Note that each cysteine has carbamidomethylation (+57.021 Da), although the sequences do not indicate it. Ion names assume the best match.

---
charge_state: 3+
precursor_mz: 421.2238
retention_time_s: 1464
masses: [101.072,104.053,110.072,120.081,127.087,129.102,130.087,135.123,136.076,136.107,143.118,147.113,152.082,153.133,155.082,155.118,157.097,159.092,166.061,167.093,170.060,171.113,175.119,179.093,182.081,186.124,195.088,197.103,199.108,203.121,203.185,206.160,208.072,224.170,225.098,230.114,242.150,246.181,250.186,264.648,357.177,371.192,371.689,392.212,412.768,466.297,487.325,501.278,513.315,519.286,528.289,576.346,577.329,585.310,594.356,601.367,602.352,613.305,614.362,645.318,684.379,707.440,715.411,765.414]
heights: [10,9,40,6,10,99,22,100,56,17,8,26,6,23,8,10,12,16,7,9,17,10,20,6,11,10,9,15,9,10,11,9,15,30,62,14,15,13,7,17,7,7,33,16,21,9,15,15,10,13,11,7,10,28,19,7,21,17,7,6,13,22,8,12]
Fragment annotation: 147.113 y1; 246.181 y2; 487.325 y4; 602.352 y5; 765.414 y6; 519.286 y9^2; 392.212 y10^3; 225.098 b2; 129.102 y1-18; 130.087 y1-17; 197.103 a2; 357.177 DLQ internal; 101.072 Q immonium; 110.072 H immonium; 136.076 Y immonium
Best candidate: SHSGKYDLQVK (very high)
Modified residues: none | Calculated mass: 1260.6463 Da | Error: +2.6 ppm | Bond coverage: 7 of 10 | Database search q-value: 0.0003 | From protein: Myosin-binding protein C, slow-type (Mybpc1, A0A571BEN1) | Taxon: Mus musculus | Precursor neutral mass: 1260.650 Da | Order not shown by the fragments: S3-K5, L8-Q9

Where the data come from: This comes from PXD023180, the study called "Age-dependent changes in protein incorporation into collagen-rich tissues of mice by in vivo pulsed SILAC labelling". Derived from Mus musculus. Experimental condition: treatment: pulsed SILAC heavy lysine diet. Enzyme used for proteolysis: trypsin. Fragmented using HCD.